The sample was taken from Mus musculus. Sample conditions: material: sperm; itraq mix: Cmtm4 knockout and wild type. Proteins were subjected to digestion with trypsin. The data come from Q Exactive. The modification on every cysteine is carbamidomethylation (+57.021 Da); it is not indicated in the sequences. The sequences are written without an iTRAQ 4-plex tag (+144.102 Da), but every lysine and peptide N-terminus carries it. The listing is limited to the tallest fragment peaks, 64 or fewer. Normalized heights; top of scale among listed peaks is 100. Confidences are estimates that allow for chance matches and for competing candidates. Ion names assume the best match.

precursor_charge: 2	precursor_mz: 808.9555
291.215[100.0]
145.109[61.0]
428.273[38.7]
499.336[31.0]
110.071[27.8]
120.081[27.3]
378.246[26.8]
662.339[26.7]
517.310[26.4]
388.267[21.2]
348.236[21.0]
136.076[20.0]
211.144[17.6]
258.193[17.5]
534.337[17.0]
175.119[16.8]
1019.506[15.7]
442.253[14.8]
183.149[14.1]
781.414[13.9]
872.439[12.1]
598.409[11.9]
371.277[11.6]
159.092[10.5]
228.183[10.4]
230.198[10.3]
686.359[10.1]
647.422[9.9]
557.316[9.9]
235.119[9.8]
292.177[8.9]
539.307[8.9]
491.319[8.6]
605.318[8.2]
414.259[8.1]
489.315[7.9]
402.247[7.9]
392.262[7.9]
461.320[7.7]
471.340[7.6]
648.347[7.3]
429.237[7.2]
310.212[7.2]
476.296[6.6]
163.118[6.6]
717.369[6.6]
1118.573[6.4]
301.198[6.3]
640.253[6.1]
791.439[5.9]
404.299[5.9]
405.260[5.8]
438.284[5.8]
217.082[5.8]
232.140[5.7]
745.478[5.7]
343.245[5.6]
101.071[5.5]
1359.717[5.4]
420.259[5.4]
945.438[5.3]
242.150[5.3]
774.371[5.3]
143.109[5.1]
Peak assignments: 291.22 -> y1 +K; 428.27 -> y2 +H; 557.32 -> y3 +E; 686.36 -> y4 +E; 872.44 -> y5 +W; 1019.51 -> y6 +F; 1118.57 -> y7 +V; 1359.72 -> y9 +LQ; 258.19 -> b1 +I; 371.28 -> b2 +L; 499.34 -> b3 +Q; 598.41 -> b4 +V; 745.48 -> b5 +F; 539.31 -> y3-H2O; 230.20 -> a1; 471.34 -> a3; 242.15 -> internal-LQ; 101.07 -> imm. Q; 110.07 -> imm. H; 120.08 -> imm. F; 159.09 -> imm. W; 145.11 -> whole tag
Interpretation: ILQVFWEEHK - 99%
Mods: only the fixed ones | Explained intensity: 50% | Cleavages seen: 9 of 9 | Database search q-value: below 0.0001 | Organism: Mus musculus | Observed mass: 1615.896 Da | Order not fixed by the main ion series: none